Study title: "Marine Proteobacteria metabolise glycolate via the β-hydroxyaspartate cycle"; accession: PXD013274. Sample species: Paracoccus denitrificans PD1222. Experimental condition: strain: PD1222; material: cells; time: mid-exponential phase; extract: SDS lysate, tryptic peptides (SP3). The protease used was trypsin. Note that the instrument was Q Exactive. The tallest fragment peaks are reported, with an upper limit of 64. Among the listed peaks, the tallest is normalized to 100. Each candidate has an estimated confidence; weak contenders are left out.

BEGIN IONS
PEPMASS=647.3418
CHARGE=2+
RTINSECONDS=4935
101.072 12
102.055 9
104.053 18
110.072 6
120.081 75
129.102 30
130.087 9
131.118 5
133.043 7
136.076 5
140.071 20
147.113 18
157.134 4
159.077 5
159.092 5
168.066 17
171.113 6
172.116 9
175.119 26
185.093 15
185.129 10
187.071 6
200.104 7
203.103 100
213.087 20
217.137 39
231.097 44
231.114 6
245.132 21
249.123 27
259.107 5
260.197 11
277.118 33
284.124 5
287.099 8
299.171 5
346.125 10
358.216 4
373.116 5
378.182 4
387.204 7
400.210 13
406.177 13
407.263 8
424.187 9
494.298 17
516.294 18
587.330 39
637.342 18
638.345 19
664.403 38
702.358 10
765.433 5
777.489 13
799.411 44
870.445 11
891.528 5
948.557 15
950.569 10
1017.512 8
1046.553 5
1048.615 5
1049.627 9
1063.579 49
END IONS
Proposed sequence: TEDGNLGLSFLK
Match probability: 90%
Elemental formula: C57H92N14O20
Explained intensity: 46%
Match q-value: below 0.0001
Source protein: AIPR protein (Pden_2090, A1B3T8)
Taxon: Paracoccus denitrificans
Neutral mass: 1292.669 Da
Annotated peaks: y1 at 147.113, y2 at 260.197, y3 at 407.263, y4 at 494.298, y6 at 664.403, y7 at 777.489, y8 at 891.528, y9 at 948.557, y10 at 1063.579, b2 at 231.097, b3 at 346.125, y1-H2O at 129.102, y1-NH3 at 130.087, y10-NH3 at 1046.553, b2-H2O at 213.087, a2 at 203.103, int. LG at 171.113, int. DGN at 287.099, immonium E at 102.055, immonium F at 120.081
Apparently also in the isolation window: EFFAPDAPPFR (2+, m/z 647.32): y1 at 175.119, b2 at 277.118, b3 at 424.187, y4 at 516.294, y5 at 587.330, y6 at 702.358, y7 at 799.411, y8 at 870.445, y9 at 1017.512